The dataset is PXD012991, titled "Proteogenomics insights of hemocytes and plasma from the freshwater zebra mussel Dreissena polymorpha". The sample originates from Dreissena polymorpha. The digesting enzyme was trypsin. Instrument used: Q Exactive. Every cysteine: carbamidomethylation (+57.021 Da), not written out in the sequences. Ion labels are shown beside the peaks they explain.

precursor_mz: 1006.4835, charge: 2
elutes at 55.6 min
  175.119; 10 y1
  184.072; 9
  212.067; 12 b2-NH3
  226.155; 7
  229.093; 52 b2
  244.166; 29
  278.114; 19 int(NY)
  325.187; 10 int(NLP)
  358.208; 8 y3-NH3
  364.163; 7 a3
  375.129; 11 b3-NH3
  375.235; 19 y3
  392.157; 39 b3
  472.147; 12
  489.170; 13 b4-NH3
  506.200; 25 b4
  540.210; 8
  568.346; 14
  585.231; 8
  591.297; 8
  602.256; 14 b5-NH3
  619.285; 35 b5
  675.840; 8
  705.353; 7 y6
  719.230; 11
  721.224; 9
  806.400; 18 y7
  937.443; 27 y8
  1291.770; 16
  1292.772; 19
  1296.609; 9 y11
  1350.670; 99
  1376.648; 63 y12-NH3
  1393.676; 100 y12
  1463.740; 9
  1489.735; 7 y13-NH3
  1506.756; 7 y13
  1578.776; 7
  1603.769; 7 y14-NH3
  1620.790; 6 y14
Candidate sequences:
1) NNYNLPSTK(carb)MTNTDLSR (high)
PTMs: carbamylation on K9; Theoretical neutral mass: 2010.9429 Da; Error: +4.7 ppm; Intensity explained: 66%; From protein: Large ribosomal subunit protein uL4 C-terminal domain-containing protein (DPMN_106586, A0A9D4QJX5); Precursor neutral mass: 2010.952 Da; Order not shown by the fragments: S7-K9, N12-D14, L15-S16